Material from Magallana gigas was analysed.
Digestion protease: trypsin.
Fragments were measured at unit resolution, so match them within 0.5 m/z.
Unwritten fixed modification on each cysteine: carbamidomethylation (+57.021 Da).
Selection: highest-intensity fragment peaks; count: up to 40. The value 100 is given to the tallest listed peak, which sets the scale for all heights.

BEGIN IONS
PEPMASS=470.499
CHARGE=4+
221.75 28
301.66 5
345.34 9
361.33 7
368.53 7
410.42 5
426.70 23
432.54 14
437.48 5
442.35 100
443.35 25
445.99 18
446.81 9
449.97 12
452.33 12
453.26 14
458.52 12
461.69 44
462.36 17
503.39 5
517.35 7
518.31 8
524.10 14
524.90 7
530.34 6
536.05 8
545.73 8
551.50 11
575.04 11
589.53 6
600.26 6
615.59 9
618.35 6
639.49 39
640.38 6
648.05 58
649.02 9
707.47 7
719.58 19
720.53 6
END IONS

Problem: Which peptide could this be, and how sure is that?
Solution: ILEFFGLKAEECPAVR
Confidence: high, 99%

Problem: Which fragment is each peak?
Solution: y3 +AVR (345.34) | y4 +P (442.35) | y4^2 (221.75) | y5^2 +C (301.66) | y9^2 (530.34) | y11^2 +GL (615.59) | b4 (503.39) | b6 +FG (707.47) | b10^2 (575.04) | b11^2 +E (639.49) | b12^2 +C (719.58) | y4 M+1 (443.35)

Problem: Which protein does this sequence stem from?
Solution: Protein disulfide-isomerase (CGI_10026048, K1Q6X5), residues 296 to 311 (other genes whose proteins hold it: 5).

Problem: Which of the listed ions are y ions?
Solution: y3, y4, y5, y9 and y11.

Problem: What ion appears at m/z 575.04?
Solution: Peak m/z 575.04 -> b10^2: the first 10 residues (ILEFFGLKAE), charge 2+.

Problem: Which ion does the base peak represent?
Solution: m/z 442.35 is y4: the last 4 residues (PAVR), charge 1+.